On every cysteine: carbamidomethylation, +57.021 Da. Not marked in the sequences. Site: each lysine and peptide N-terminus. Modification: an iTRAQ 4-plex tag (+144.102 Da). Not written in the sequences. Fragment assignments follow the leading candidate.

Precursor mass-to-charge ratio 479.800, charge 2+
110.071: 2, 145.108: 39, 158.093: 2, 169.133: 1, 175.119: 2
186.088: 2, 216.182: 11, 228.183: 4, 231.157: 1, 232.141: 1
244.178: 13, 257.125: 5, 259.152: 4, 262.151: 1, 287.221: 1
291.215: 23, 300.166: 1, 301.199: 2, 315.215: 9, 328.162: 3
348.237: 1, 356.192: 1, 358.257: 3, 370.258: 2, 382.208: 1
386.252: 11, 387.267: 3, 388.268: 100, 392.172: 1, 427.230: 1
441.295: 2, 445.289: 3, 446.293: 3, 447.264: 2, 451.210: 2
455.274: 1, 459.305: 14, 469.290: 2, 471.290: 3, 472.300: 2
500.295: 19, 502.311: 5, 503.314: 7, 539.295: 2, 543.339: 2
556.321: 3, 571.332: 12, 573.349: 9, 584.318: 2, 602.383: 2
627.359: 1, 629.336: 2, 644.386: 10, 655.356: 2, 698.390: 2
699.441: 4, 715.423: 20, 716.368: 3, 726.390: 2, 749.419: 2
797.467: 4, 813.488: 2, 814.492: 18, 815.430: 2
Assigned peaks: 145.108 [tag ion], 158.093 [internal AN-CO], 186.088 [internal AN], 216.182 [a1], 244.178 [b1], 257.125 [internal AAN], 287.221 [a2], 291.215 [y1], 315.215 [b2], 328.162 [internal AANA], 358.257 [a3], 370.258 [y2-H2O], 386.252 [b3], 388.268 [y2], 441.295 [y3-H2O], 459.305 [y3], 471.290 [prec-NH3++], 472.300 [a4], 500.295 [b4], 543.339 [a5], 556.321 [y4-NH3], 571.332 [b5], 573.349 [y4], 627.359 [y5-NH3], 644.386 [y5], 698.390 [y6-NH3], 715.423 [y6]
Putative peptide: VAANAPK
Estimated probability: 99%
Modifications: only the fixed ones; Theoretical neutral mass: 957.5851 Da; Bonds covered: 6 of 6; Residues whose order the peaks leave open: none

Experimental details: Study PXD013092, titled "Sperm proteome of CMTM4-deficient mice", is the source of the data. The sample originates from Mus musculus. Experimental condition: material: sperm; itraq mix: Cmtm4 knockout and wild type. Enzyme: trypsin. MS used: Q Exactive.